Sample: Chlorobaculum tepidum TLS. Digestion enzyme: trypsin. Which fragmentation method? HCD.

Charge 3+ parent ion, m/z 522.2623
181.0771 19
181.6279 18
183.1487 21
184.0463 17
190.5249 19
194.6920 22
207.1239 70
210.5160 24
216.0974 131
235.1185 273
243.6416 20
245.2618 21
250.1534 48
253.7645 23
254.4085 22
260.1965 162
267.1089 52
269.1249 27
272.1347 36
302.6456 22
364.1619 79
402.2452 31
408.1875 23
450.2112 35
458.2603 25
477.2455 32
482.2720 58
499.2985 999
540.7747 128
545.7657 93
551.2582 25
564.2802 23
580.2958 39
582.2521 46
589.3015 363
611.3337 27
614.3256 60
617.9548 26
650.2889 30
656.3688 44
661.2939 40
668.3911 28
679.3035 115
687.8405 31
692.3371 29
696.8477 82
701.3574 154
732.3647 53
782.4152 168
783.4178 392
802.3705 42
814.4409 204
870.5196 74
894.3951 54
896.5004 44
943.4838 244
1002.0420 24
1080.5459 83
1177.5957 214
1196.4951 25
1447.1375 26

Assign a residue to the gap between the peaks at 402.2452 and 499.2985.
Here the gap is 97.0533, a match for proline (P) with its residue mass of 97.0528.

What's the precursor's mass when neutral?
The value is 1563.765 Da, the product of (m/z − 1.00728) and 3.

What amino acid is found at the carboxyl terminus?
Arginine, i.e. R.

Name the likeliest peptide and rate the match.
1. TASQPHELSDPLNR, confident, 99%

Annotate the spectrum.
499.30	y4
589.30	y10 2+
235.12	internal PH
943.48	y8
1177.60	y10
814.44	y7
701.36	y6
216.10	internal SQ
540.77	y9 2+
679.30	internal PHELSD
1080.55	y9
696.85	y12 2+
364.16	internal PHE
207.12	internal PH-CO
614.33	y5
482.27	y4-NH3
732.36	y13 2+
267.11	internal HE
250.15	y4 2+
580.30	y10-H2O 2+
272.13	y2-NH3
450.21	internal SQPH
477.25	internal PHEL
402.25	y3
687.84	y12-H2O 2+
564.28	internal PHELS
302.65	b6-H2O 2+

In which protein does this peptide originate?
ABC-type export system, outer membrane channel protein (CT0554, Q8KEX8), residues 347 to 360.

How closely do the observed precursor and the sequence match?
The error is +0.6 ppm, given a calculated m/z of 522.2620.